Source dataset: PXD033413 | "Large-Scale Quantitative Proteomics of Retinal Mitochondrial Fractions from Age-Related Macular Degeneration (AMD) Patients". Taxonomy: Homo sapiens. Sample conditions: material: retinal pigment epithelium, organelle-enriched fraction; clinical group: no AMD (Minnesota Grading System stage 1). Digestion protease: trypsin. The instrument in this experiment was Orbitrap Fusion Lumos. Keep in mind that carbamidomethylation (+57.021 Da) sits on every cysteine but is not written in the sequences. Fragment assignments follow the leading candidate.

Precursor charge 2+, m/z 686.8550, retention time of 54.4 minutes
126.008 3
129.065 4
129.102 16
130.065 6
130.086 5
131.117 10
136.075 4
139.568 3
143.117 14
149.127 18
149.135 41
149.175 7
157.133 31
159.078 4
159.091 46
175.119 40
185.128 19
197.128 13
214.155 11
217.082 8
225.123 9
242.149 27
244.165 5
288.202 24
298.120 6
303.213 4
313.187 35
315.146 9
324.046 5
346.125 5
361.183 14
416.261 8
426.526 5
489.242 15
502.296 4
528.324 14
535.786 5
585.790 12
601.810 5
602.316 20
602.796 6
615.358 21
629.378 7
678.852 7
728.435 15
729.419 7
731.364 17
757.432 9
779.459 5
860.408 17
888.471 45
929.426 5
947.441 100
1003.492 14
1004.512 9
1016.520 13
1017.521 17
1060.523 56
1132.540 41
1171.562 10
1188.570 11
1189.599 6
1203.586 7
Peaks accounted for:
a2	157.133
y1	175.119
b2	185.128
LQ-CO internal	214.155
SE internal	217.082
LQ internal	242.149
b3	313.187
SEE internal	346.125
y3	361.183
y4	489.242
y10-H2O++	585.790
y5	602.316
y6	731.364
y7	860.408
y8-H2O	929.426
y8	947.441
y9	1060.523
y10-NH3	1171.562
y10	1188.570
Proposed peptides:
  ALQISEEIQGER [almost certain]
Elemental formula: C57H97N17O22
Error: -2.9 ppm
Cleavages seen: 9 of 11
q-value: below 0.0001
Species: Homo sapiens
Precursor neutral mass: 1371.695 Da